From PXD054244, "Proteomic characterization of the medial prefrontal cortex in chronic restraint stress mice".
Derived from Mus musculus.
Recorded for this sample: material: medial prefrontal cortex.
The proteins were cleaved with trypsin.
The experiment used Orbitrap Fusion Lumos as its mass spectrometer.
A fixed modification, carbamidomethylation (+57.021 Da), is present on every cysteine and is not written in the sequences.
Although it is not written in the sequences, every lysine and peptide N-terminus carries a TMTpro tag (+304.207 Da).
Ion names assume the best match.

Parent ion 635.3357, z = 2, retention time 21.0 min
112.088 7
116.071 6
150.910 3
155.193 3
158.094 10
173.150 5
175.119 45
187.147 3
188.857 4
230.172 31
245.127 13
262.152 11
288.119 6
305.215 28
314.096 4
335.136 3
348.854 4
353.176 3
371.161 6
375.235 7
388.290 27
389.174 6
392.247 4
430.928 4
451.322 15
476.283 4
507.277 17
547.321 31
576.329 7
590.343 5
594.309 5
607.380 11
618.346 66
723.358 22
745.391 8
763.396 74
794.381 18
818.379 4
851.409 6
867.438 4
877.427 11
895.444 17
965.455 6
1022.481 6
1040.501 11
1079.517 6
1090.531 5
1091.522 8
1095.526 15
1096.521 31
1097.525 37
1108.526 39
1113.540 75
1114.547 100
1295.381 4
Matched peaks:
y1 175.12
y2 262.15
y3 375.24
y4 476.28
y5 547.32
y7 763.40
b1 392.25
b2 507.28
b3 594.31
b4 723.36
b5 794.38
b6 895.44
y1-NH3 158.09
y2-NH3 245.13
y7-H2O 745.39
b6-H2O 877.43
a6 867.44
int. SEA 288.12
imm(R-NH3) 112.09
intact tag 305.22
Candidates:
1. SDSEATISR, 99%
Modified residues: only the fixed ones; Chemical formula: C45[13C]7H89N13[15N]2O21; Calculated monoisotopic mass: 1268.6533 Da; Source protein: Centrosomal protein of 170 kDa (Cep170, Q6A065); Position in protein: 1155-1163; Species: Mus musculus; Residues whose order the peaks leave open: none